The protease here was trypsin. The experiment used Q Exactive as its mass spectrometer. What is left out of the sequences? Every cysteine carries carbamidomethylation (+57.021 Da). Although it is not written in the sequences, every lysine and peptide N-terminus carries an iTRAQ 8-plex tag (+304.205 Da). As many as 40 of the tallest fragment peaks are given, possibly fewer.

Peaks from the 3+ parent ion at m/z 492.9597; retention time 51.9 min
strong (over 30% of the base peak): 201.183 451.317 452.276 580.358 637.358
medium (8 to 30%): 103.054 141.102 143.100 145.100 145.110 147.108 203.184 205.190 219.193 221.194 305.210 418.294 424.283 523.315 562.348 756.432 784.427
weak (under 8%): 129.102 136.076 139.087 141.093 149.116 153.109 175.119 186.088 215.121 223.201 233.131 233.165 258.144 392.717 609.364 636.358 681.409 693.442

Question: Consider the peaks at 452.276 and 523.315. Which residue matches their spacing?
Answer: The gap is 71.039, which matches alanine (A), residue mass 71.037.

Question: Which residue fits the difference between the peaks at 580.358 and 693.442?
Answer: The two peaks differ by 113.084; this matches leucine or isoleucine (L/I), residue mass 113.084.

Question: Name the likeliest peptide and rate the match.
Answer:
1. FANFIEK (confidence 0.99)

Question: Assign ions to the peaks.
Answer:
637.36  b_3
452.28  b_1
580.36  y_2
451.32  y_1
523.32  b_2
784.43  b_4
756.43  a_4
305.21  intact tag
562.35  y_2-H2O
424.28  a_1
609.36  a_3
693.44  y_3
186.09  internal AN

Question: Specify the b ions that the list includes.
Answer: b1, b2, b3 and b4.